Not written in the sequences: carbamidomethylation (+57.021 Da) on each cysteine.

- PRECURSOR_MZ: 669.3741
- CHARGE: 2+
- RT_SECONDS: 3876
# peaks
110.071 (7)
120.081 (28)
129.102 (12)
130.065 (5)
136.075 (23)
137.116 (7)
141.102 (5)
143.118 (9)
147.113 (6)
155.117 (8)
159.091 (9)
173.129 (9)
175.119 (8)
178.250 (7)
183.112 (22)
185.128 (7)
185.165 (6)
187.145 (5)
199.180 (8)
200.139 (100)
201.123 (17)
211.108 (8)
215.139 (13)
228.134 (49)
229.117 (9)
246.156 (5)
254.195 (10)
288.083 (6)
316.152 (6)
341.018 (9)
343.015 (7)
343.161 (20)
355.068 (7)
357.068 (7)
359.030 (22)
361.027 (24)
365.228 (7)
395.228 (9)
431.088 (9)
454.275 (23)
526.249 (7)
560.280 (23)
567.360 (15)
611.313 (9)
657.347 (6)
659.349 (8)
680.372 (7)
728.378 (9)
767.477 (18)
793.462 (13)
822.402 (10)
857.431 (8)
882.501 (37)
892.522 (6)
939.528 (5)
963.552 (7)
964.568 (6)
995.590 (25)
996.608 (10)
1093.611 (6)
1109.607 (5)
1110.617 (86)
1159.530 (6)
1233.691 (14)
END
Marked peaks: 254.195 (y2 +VK(+8)), 454.275 (y4 +AE), 567.360 (y5 +I), 767.477 (y7 +SI), 882.501 (y8 +D), 995.590 (y9 +L), 1110.617 (y10 +D), 228.134 (b2 +NL), 343.161 (b3 +D), 137.116 (y1-H2O), 365.228 (y3-H2O), 211.108 (b2-NH3), 200.139 (a2), 173.129 (int(SI-CO)), 183.112 (int(SI-H2O)), 185.128 (int(IA)), 201.123 (int(SI)), 229.117 (int(LD)), 316.152 (int(LDS))
Sequence: NLDLDSIIAEVK(+8)
Reliability: 0.99
Lower-ranked matches: none
PTMs: a heavy SILAC label on K12 | Matched intensity: 52% | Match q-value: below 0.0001 | Precursor neutral mass: 1336.734 Da | Residues the ladder does not order: N1-L2, S6-I7, A9-E10, V11-K12

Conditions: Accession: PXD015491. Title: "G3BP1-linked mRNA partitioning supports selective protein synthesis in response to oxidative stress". The sample analysed here came from Homo sapiens. The sample: strain: PC-3; material: cells; extract: streptavidin pull-down of APEX-biotinylated proteins; silac mix: light empty-vector APEX control and heavy APEX-G3BP1. Proteolytic enzyme: trypsin. The measurements used Orbitrap Fusion Lumos as the mass spectrometer and HCD for fragmentation.